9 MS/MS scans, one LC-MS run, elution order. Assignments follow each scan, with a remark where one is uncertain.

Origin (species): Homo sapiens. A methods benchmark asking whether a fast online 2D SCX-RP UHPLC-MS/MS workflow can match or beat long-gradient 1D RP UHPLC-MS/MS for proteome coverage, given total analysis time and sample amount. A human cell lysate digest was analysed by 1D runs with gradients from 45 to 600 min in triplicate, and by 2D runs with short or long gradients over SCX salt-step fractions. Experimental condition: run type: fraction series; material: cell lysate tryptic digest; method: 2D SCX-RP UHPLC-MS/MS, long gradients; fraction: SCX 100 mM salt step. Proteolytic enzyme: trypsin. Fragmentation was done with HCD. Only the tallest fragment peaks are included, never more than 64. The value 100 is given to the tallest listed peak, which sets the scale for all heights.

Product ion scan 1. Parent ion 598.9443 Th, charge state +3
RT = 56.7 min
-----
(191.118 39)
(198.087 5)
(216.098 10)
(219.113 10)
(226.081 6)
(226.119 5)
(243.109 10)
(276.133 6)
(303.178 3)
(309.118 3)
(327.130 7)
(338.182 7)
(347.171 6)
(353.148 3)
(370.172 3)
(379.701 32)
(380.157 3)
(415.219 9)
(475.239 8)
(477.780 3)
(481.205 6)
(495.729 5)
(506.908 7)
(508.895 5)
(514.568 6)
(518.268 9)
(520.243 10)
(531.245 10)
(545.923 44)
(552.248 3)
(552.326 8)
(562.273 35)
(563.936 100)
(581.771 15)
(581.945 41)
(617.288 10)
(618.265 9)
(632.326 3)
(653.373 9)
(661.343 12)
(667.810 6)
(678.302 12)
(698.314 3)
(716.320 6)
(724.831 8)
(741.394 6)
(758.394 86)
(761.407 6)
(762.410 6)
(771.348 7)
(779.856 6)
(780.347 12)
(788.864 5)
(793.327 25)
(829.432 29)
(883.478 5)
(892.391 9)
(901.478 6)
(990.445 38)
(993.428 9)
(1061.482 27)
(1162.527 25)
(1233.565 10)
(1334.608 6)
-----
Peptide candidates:
* AFQN(deam)TATAC(cam)APVSHYR (0.98)
Theoretical neutral mass: 1793.8155 Da
From protein: Phosphorylated adapter RNA export protein (PHAX, Q9H814)
Order not fixed by the main ion series: A1-F2, N4-C9, Y15-R16
Ion assignments: 338.182 (y2), 475.239 (y3), 562.273 (y4), 661.343 (y5), 758.394 (y6), 379.701 (y6++), 829.432 (y7), 415.219 (y7++), 724.831 (y13++), 788.864 (y14++), 219.113 (b2), 347.171 (b3), 1233.565 (b12), 716.320 (y13-NH3++), 779.856 (y14-H2O++), 780.347 (y14-NH3++), 191.118 (a2)

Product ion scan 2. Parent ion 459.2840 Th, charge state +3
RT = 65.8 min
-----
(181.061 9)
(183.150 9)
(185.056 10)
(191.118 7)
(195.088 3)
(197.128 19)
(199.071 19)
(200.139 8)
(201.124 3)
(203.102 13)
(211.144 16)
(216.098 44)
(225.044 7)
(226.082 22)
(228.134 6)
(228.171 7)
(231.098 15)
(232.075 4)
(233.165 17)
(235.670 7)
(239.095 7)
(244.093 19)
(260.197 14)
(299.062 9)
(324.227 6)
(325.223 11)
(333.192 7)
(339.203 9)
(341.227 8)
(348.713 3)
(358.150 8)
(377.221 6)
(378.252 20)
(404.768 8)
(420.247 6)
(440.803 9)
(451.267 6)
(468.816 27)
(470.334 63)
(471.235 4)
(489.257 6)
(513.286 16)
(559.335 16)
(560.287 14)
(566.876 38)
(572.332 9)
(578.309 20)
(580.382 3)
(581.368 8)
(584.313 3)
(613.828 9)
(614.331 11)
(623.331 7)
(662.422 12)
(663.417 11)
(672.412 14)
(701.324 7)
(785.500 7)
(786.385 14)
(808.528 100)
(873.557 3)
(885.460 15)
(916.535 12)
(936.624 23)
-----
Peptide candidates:
* NEPVKPLQPLIK (0.90)
Theoretical neutral mass: 1374.8235 Da
From protein: Serine/threonine-protein kinase Nek4 (NEK4, P51957)
Order not fixed by the main ion series: N1-E2, P3-V4, P6-Q8, P9-L10, I11-K12
Ion assignments: 260.197 (y2), 470.334 (y4), 235.670 (y4++), 808.528 (y7), 404.768 (y7++), 936.624 (y8), 468.816 (y8++), 566.876 (y10++), 378.252 (y10+++), 244.093 (b2), 581.368 (y5-NH3), 226.082 (b2-H2O), 216.098 (a2), 183.150 (int(PL-CO)), 197.128 (int(PV)), 211.144 (int(PL)), 228.171 (int(VK)), 324.227 (int(PLI)), 325.223 (int(PVK)), 339.203 (int(PLQ)), 662.422 (int(PLQPLI)), 663.417 (int(PVKPLQ))

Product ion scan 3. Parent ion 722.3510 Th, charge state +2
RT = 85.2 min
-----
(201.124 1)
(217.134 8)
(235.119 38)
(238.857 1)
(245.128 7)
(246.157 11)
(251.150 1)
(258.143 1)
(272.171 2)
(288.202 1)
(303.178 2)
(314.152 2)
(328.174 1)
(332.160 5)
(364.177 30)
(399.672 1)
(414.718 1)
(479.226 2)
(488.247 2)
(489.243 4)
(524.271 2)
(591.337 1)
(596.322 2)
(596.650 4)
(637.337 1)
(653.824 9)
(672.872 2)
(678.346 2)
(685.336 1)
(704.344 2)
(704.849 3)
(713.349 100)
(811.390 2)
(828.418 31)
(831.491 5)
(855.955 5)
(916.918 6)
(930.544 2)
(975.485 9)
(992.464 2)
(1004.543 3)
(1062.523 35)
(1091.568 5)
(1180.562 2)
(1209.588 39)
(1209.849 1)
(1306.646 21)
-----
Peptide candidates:
* HPFSFPLENQ(deam)AR (0.70)
* HPFSFPLEN(deam)QAR (0.20)
Same sequence; the site is what is uncertain.
From protein: Myb-binding protein 1A (MYBBP1A, Q9BQG0)
Ion assignments under the best match: 246.157 (y2), 489.243 (y4), 828.418 (y7), 414.718 (y7++), 975.485 (y8), 488.247 (y8++), 1062.523 (y9), 1209.588 (y10), 1306.646 (y11), 653.824 (y11++), 235.119 (b2), 713.349 (b6), 811.390 (y7-NH3), 364.177 (b3-H2O), 217.134 (int(PF-CO)), 245.128 (int(PF)), 314.152 (int(PFS-H2O)), 332.160 (int(PFS)), 479.226 (int(PFSF))

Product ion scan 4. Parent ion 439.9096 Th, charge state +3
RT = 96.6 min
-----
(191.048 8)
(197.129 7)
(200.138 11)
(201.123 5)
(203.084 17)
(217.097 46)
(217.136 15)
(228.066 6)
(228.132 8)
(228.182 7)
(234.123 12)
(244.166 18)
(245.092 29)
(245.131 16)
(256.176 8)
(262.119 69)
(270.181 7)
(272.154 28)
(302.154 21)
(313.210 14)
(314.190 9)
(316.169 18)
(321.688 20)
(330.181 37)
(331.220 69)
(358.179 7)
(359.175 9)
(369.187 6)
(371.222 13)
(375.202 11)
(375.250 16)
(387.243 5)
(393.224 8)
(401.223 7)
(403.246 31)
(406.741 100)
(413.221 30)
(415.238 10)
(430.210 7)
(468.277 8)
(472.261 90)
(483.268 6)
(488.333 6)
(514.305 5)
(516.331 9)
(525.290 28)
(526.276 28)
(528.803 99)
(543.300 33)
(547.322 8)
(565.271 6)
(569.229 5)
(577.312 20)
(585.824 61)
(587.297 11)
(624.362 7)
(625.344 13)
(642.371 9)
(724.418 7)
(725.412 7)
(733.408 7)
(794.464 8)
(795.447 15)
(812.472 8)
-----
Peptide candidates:
* FNLMAVVPDRR (0.99)
Theoretical neutral mass: 1316.7023 Da
From protein: Ubiquitin carboxyl-terminal hydrolase BAP1 (BAP1, Q92560)
Order not fixed by the main ion series: P8-D9
Ion assignments: 331.220 (y2), 543.300 (y4), 272.154 (y4++), 642.371 (y5), 321.688 (y5++), 371.222 (y6++), 812.472 (y7), 406.741 (y7++), 472.261 (y8++), 528.803 (y9++), 585.824 (y10++), 262.119 (b2), 375.202 (b3), 313.210 (y2-H2O), 314.190 (y2-NH3), 525.290 (y4-H2O), 526.276 (y4-NH3), 624.362 (y5-H2O), 625.344 (y5-NH3), 794.464 (y7-H2O), 795.447 (y7-NH3), 577.312 (y10-NH3++), 245.092 (b2-NH3), 358.179 (b3-NH3), 234.123 (a2), 197.129 (int(VP)), 200.138 (int(NL-CO)), 203.084 (int(MA)), 217.136 (int(LM-CO)), 228.132 (int(NL)), 245.131 (int(LM)), 270.181 (int(AVV)), 302.154 (int(MAV)), 316.169 (int(LMA)), 359.175 (int(NLM)), 369.187 (int(PDR)), 401.223 (int(MAVV)), 415.238 (int(LMAV)), 430.210 (int(NLMA))

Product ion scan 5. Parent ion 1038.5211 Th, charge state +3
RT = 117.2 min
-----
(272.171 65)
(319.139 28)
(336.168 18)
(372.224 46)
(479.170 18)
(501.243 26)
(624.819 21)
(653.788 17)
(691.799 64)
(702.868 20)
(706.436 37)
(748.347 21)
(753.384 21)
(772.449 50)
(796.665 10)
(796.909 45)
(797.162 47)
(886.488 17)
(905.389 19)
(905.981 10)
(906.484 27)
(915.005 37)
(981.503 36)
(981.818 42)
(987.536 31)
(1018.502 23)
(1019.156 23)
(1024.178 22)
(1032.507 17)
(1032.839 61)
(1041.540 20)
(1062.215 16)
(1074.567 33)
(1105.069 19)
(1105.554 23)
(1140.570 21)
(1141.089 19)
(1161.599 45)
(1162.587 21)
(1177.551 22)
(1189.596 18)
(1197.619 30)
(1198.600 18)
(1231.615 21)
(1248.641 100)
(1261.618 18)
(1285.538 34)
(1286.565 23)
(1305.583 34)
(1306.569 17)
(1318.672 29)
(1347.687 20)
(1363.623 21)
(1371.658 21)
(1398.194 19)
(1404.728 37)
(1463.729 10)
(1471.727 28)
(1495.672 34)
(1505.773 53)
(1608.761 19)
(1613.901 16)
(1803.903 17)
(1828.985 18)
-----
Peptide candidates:
* (carb)-QFC(cam)LQNAQHDPLLTGVSSSTNPFRPQK (0.99)
Theoretical neutral mass: 3112.5149 Da
Order not fixed by the main ion series: Q8-D10, P22-R24, P25-K27
Ion assignments: 372.224 (y3), 772.449 (y6), 886.488 (y7), 987.536 (y8), 1074.567 (y9), 1161.599 (y10), 1248.641 (y11), 624.819 (y11++), 1347.687 (y12), 1404.728 (y13), 702.868 (y13++), 1505.773 (y14), 753.384 (y14++), 1828.985 (y17), 915.005 (y17++), 1105.069 (y20++), 1140.570 (y21++), 1197.619 (y22++), 1261.618 (y23++), 1398.194 (y25++), 1471.727 (y26++), 319.139 (b2), 479.170 (b3), 905.389 (b7), 1285.538 (b10), 691.799 (b11++), 1495.672 (b12), 748.347 (b12++), 1608.761 (b13), 1371.658 (b24++), 1231.615 (y11-NH3), 905.981 (y17-H2O++), 906.484 (y17-NH3++), 1032.507 (precursor-H2O+++), 1032.839 (precursor-NH3+++)

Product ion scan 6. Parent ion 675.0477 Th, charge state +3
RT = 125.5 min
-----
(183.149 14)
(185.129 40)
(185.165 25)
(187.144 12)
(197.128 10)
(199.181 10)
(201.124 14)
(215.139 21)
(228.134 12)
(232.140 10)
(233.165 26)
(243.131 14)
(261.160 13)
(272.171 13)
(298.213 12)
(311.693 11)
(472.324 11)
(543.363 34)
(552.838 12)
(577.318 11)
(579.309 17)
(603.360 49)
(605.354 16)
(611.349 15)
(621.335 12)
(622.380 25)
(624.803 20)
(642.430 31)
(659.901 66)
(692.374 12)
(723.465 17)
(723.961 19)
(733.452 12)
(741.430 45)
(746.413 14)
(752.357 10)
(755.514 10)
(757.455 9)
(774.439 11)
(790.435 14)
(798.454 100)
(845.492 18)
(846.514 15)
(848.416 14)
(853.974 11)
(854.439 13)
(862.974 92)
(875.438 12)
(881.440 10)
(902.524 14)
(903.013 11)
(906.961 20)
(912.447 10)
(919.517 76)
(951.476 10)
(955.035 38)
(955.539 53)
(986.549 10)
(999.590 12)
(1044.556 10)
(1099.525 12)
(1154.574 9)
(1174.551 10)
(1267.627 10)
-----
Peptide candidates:
* LALENYITALQAVPPRPR via the M+1 peak (0.90)
Theoretical neutral mass: 2021.1422 Da
From protein: Amyloid-beta precursor protein (APP, P05067)
Order not fixed by the main ion series: A9-V13, P14-R16, P17-R18
Ion assignments: 272.171 (y2), 622.380 (y5), 311.693 (y5++), 552.838 (y10++), 603.360 (y11++), 659.901 (y12++), 741.430 (y13++), 798.454 (y14++), 862.974 (y15++), 919.517 (y16++), 955.035 (y17++), 185.129 (b2), 298.213 (b3), 605.354 (y5-NH3), 853.974 (y15-H2O++), 187.144 (int(IT-CO)), 197.128 (int(VP)), 215.139 (int(IT)), 955.539 (y17++ 13C)

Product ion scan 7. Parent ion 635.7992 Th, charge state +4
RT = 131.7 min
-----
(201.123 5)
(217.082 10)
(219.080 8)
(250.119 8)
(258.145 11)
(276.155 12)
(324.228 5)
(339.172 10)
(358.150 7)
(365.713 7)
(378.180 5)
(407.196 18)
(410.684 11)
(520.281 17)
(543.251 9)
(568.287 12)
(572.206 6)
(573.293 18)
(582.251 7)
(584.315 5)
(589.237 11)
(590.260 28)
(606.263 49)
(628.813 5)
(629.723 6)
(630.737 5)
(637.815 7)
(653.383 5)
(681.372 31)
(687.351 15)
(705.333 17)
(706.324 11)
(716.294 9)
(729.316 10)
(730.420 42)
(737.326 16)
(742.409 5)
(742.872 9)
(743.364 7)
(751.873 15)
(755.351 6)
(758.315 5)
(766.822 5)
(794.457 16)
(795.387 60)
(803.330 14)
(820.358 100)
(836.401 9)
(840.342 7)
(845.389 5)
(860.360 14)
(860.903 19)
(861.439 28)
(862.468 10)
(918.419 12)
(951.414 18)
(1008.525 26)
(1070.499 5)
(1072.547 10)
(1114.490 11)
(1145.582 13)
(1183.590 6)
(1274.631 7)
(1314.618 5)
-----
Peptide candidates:
* NYRGDVDMSEVEHFMPILMEK (0.99)
Theoretical neutral mass: 2539.1546 Da
From protein: AP-1 complex subunit mu-1 (AP1M1, Q9BXS5)
Order not fixed by the main ion series: N1-D5, F14-M15, P16-I17, E20-K21
Ion assignments: 276.155 (y2), 407.196 (y3), 520.281 (y4), 730.420 (y6), 365.713 (y6++), 1008.525 (y8), 1145.582 (y9), 573.293 (y9++), 1274.631 (y10), 637.815 (y10++), 687.351 (y11++), 751.873 (y12++), 795.387 (y13++), 860.903 (y14++), 918.419 (y15++), 606.263 (b5), 705.333 (b6), 820.358 (b7), 410.684 (b7++), 951.414 (b8), 766.822 (b13++), 258.145 (y2-H2O), 628.813 (y10-H2O++), 742.872 (y12-H2O++), 743.364 (y12-NH3++), 589.237 (b5-NH3), 803.330 (b7-NH3), 758.315 (b13-NH3++), 250.119 (a2), 217.082 (int(SE)), 219.080 (int(MS)), 324.228 (int(PIL)), 584.315 (int(PILME))

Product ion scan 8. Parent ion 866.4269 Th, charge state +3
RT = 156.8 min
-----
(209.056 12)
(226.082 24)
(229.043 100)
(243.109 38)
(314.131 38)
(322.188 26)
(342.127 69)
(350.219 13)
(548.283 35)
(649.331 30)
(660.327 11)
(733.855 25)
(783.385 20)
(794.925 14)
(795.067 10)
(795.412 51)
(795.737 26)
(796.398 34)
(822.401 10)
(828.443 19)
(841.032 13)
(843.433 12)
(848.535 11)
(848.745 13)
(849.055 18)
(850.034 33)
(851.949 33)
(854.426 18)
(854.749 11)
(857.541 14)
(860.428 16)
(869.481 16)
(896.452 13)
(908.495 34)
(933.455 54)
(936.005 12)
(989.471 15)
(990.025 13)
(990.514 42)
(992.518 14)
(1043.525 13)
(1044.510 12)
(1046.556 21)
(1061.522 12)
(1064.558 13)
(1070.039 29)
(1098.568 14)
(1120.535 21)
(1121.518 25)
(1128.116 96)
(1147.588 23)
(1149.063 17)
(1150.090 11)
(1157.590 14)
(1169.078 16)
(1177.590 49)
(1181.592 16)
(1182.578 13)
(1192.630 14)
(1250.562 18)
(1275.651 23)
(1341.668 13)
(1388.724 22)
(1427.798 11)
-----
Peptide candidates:
* NQGGTC(cam)YLNSLLQTLHFTPEFR via the M+1 peak (0.90)
Theoretical neutral mass: 2595.2540 Da
From protein: Ubiquitin carboxyl-terminal hydrolase 40 (USP40, Q9NVE5)
Order not fixed by the main ion series: N1-Q2, G4-T5, S10-L11, T14-L15, P19-E20, F21-R22
Ion assignments: 322.188 (y2), 548.283 (y4), 649.331 (y5), 796.398 (y6), 933.455 (y7), 1147.588 (y9), 1275.651 (y10), 1388.724 (y11), 794.925 (y13++), 851.949 (y14++), 908.495 (y15++), 990.025 (y16++), 1070.039 (y17++), 1149.063 (y19++), 1177.590 (y20++), 243.109 (b2), 843.433 (y14-NH3++), 1061.522 (y17-NH3++), 1169.078 (y20-NH3++), 226.082 (b2-NH3)

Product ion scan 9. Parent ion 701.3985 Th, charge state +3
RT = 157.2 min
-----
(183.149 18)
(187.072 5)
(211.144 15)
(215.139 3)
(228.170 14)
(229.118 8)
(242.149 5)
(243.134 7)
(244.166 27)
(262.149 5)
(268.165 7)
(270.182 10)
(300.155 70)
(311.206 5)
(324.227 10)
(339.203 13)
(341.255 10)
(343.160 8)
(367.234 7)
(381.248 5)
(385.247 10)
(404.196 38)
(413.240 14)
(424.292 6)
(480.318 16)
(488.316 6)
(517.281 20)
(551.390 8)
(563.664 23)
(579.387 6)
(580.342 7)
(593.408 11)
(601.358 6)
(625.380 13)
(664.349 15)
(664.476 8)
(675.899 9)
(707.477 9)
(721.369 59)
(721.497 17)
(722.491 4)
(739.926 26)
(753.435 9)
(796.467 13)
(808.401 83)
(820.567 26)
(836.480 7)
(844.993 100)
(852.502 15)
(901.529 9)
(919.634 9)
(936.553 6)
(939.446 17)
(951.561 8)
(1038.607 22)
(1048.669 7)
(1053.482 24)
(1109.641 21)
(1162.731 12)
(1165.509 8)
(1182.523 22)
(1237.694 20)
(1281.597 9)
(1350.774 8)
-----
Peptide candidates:
* LGELPLGALQASVVQHLLSR via the M+1 peak (0.90)
Theoretical neutral mass: 2100.2055 Da
From protein: Proline-rich protein 36 (PRR36, Q9H6K5)
Order not fixed by the main ion series: L1-E3, G7-A8, S19-R20
Ion assignments: 262.149 (y2), 488.316 (y4), 625.380 (y5), 753.435 (y6), 852.502 (y7), 951.561 (y8), 1038.607 (y9), 1109.641 (y10), 1237.694 (y11), 1350.774 (y12), 675.899 (y12++), 739.926 (y14++), 796.467 (y15++), 844.993 (y16++), 901.529 (y17++), 601.358 (y17+++), 300.155 (b3), 413.240 (b4), 836.480 (y16-NH3++), 385.247 (a4), 242.149 (int(LGA)), 268.165 (int(PLG)), 324.227 (int(LPL)), 339.203 (int(PLGA)), 381.248 (int(LPLG)), 580.342 (int(PLGALQ))
Probable second peptide in the scan: VKLPIIGVVENMSGFIC(cam)PK, charge 3, m/z 701.06; its peaks: 228.170 (b2), 244.166 (y2), 341.255 (b3), 404.196 (y3), 517.281 (y4), 551.390 (b5), 664.349 (y5), 664.476 (b6), 721.369 (y6), 721.497 (b7), 808.401 (y7), 820.567 (b8), 919.634 (b9), 939.446 (y8), 1048.669 (b10), 1053.482 (y9), 1182.523 (y10), 1281.597 (y11)